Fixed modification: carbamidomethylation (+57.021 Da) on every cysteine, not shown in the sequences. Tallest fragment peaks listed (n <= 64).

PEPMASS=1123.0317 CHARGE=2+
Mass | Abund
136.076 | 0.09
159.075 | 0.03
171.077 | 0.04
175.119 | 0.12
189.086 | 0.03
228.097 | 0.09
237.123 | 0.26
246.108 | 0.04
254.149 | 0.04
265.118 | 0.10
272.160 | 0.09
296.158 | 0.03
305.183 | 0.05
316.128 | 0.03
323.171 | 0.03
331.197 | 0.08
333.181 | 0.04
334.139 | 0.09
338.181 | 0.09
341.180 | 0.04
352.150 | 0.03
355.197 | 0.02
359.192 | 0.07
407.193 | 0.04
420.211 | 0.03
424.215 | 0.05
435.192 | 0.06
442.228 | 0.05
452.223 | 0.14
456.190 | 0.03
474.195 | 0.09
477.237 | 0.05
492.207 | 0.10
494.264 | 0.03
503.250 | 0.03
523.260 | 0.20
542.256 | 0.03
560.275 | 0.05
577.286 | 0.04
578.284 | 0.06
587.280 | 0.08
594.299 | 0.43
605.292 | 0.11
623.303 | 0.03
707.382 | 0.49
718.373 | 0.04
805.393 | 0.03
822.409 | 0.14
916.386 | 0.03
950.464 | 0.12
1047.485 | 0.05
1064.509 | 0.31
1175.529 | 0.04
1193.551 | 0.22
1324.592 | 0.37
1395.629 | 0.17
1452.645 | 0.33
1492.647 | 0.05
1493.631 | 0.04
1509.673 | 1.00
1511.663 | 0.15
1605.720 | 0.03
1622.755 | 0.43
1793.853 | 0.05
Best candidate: TYSTGLLGGAMENQDIAANYR, very strong, 99%
Mods: none
Elemental formula: C95H149N27O34S
Theoretical neutral mass: 2244.0481 Da
Explained intensity: 81%
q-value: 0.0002
Stretches of unproven order: T1-Y2, T4-L6
Fragment matches:
  136.08 Y immonium
  159.08 internal-TG
  171.08 internal-ST-18
  175.12 y1
  189.09 internal-ST
  228.10 internal-STG-18
  237.12 a2
  246.11 internal-STG
  254.15 internal-TGL-18
  265.12 b2
  272.16 internal-TGL
  334.14 b3-18
  338.18 y2
  352.15 b3
  359.19 internal-STGL
  452.22 y3
  492.21 b5-18
  523.26 y4
  594.30 y5
  605.29 b6-18
  623.30 b6
  707.38 y6
  718.37 b7-18
  822.41 y7
  950.46 y8
  1047.49 y9-17
  1064.51 y9
  1193.55 y10
  1324.59 y11
  1395.63 y12
  1452.65 y13
  1492.65 y14-17
  1509.67 y14
  1605.72 y15-17
  1622.76 y15

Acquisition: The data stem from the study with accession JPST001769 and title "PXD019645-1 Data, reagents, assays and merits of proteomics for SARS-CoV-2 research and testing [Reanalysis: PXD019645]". The proteins underwent trypsin digestion. These spectra were measured on Orbitrap Fusion Lumos.